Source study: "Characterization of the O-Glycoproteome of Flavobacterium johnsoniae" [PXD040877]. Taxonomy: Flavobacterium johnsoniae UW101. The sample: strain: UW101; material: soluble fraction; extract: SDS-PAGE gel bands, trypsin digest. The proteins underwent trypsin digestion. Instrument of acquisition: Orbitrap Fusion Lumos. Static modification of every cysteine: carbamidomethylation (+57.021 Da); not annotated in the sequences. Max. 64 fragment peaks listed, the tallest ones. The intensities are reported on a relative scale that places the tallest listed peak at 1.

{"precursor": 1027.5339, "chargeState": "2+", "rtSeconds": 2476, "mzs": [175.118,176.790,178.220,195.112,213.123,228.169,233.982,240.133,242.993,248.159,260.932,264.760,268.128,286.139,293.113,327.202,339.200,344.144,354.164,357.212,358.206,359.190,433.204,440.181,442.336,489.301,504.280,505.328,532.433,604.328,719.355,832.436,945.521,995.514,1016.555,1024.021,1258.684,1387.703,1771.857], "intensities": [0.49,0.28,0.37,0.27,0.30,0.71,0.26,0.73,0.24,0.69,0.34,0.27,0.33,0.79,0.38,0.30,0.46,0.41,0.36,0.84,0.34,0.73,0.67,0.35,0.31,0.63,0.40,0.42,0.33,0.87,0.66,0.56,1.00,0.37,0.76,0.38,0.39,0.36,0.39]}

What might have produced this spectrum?
VKEFYEELALLDDLQTK (almost certain, 99%)

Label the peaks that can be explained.
228.169: b2
248.159: y2
293.113: YE internal
339.200: b3-H2O
344.144: LDD internal
357.212: b3
358.206: y3-H2O
359.190: y3-NH3
440.181: EFY internal
489.301: y4
504.280: b4
604.328: y5
719.355: y6
832.436: y7
945.521: y8
1016.555: y9
1258.684: y11

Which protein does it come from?
AAA ATPase (Fjoh_0999, A5FL82), residues 572 to 588.

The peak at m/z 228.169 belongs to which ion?
For m/z 228.169, the assignment is b2: the first 2 residues (VK), charge 1+.